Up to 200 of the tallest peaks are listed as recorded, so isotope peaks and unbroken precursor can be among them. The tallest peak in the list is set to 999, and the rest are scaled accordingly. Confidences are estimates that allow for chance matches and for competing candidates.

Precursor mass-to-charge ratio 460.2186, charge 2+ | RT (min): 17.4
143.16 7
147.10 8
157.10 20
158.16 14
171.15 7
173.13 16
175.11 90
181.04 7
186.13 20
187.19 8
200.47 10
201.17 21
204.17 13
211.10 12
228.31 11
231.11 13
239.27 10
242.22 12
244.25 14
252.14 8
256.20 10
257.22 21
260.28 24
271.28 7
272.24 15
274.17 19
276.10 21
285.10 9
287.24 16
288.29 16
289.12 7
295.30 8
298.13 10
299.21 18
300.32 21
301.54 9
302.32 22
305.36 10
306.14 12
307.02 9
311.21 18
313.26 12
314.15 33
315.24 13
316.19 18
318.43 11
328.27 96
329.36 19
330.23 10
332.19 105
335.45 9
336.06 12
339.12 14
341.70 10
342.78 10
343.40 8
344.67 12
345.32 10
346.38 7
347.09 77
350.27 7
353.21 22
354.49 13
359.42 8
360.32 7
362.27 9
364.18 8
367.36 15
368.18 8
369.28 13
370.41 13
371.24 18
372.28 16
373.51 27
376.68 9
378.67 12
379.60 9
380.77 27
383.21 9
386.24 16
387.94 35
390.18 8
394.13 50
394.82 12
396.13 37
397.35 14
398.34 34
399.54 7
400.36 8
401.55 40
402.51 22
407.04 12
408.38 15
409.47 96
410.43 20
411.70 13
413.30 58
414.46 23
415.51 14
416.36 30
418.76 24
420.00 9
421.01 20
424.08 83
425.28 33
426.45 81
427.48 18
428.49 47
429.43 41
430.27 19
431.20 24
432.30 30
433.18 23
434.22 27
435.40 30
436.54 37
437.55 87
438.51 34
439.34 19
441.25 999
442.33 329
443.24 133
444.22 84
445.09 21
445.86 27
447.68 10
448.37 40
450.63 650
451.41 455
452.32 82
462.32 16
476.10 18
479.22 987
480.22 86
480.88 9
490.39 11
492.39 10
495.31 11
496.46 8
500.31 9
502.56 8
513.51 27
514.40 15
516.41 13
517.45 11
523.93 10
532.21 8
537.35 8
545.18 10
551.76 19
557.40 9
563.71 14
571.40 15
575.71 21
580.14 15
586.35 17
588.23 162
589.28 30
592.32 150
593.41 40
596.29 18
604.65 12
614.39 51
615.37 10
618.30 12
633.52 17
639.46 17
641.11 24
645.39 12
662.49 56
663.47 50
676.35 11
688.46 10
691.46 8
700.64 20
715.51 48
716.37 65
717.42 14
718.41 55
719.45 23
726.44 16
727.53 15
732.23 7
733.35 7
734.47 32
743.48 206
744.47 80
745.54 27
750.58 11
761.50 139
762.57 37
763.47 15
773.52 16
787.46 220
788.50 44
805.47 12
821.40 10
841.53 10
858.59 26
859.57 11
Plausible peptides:
1. GQAAIM[Oxidation]QAN 99%
Modifications: oxidation on M6
Elemental formula: C36H62N12O14S
Error: -0.3 ppm
Bonds covered: 7 of 8
Interpreted peaks:
ion	m/z
b5	441.25
y4	479.22
b5 13C	442.33
b8	787.46
b6	588.23
y5	592.32
y3	332.19
b4	328.27
y4 13C	480.22
b7	716.37
a5	413.30
b8 13C	788.50
y5 13C	593.41
y3-H2O	314.15
y7	734.47
b6 13C	589.28
b3	257.22
b7 13C	717.42

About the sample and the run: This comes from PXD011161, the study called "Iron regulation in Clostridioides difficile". In terms of species, the sample is from Clostridioides difficile 050-P50-2011. The study examines how Clostridioides difficile adapts to iron limitation and what role the ferric uptake regulator Fur plays, using transcriptomics, proteomics and metabolomics. Wild type and a fur mutant were grown in minimal medium with low (0.2 µM) or high (15 µM) iron and harvested in exponential phase. Sample details: material: cells (cytoplasmic proteome); genotype: wild type; treatment: high iron; dose: 15 µM iron; time: exponential growth phase; medium: Clostridium difficile minimal medium (CDMM). Cleavage enzyme: trypsin. The peptide ions were fragmented by CID; the mass spectrometer was LTQ Orbitrap Elite. Fragments were measured at unit resolution, so match them within 0.5 m/z.